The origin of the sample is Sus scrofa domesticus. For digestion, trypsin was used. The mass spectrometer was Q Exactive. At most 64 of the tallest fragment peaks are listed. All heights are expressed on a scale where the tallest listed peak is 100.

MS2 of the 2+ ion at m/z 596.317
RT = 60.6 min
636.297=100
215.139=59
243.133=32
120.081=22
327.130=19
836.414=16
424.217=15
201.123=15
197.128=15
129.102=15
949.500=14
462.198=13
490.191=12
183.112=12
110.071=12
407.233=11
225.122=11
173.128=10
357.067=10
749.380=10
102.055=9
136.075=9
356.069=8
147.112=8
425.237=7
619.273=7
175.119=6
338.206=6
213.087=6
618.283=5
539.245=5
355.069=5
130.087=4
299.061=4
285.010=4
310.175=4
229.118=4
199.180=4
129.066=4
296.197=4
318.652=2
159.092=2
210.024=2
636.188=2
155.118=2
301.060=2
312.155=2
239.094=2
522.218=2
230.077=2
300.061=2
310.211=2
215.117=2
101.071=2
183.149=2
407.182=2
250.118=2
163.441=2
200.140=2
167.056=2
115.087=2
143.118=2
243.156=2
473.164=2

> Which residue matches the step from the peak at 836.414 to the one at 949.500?
Observed difference: 113.086. Matching residue: leucine or isoleucine (L/I). Residue mass: 113.084.

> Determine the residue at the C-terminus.
Lysine, K.

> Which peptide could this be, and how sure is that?
ELLSIPDNYK, high, 99%

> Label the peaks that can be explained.
a1 = 102.055 | y1-H2O = 129.102 | y1-NH3 = 130.087 | imm. Y = 136.075 | y1 = 147.112 | int LS-CO = 173.128 | int LS-H2O = 183.112 | int LS = 201.123 | int PD = 213.087 | a2 = 215.139 | b2-H2O = 225.122 | int DN = 230.077 | b2 = 243.133 | y2 = 310.175 | y5++ = 318.652 | int PDN = 327.130 | b3-H2O = 338.206 | y3 = 424.217 | b4-H2O = 425.237 | int PDNY = 490.191 | y4-NH3 = 522.218 | y4 = 539.245 | y5-H2O = 618.283 | y5-NH3 = 619.273 | y5 = 636.297 | y6 = 749.380 | y7 = 836.414 | y8 = 949.500

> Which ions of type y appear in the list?
y1, y2, y3, y4, y5, y6, y7 and y8.

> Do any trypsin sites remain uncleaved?
No, none.

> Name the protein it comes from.
Phosphoserine aminotransferase (A0A480X8D9), residues 85 to 94 (shared; other genes: 2).